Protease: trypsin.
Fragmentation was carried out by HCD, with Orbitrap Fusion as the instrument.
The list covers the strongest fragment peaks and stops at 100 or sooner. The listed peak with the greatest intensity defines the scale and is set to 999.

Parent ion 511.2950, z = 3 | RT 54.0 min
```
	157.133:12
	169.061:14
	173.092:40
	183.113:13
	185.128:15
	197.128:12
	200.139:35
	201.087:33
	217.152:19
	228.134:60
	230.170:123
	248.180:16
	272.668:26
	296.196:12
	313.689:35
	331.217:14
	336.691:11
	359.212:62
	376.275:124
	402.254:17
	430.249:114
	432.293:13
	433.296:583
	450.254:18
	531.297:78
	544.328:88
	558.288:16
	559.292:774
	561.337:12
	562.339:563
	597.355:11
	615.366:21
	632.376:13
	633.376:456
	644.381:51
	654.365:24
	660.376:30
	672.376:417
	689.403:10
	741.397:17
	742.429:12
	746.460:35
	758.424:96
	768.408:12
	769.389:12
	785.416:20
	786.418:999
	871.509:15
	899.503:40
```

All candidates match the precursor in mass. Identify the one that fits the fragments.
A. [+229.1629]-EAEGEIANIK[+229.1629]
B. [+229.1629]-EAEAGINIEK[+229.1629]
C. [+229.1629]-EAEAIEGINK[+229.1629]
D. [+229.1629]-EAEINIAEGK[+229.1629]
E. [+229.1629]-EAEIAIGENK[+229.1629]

Answer: D
Count of matched b and y ions: 4 for A, 4 for B, 4 for C, 12 for D and 5 for E.

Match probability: 0.99
Annotation: 157.133 = IA-CO internal | 173.092 = AE-CO internal | 185.128 = IA internal | 200.139 = IN-CO internal | 201.087 = AE internal | 217.152 = y_2++ | 228.134 = IN internal | 230.170 = cleaved tag | 272.668 = y_3-H2O++ | 331.217 = a_1+ | 359.212 = b_1+ | 376.275 = y_1+ | 402.254 = a_2+ | 430.249 = b_2+ | 433.296 = y_2+ | 531.297 = a_3+ | 544.328 = y_3-H2O+ | 559.292 = b_3+ | 562.339 = y_3+ | 615.366 = y_4-H2O+ | 633.376 = y_4+ | 644.381 = a_4+ | 654.365 = b_4-H2O+ | 672.376 = b_4+ | 746.460 = y_5+ | 758.424 = a_5+ | 768.408 = b_5-H2O+ | 769.389 = b_5-NH3+ | 786.418 = b_5+ | 871.509 = a_6+ | 899.503 = b_6+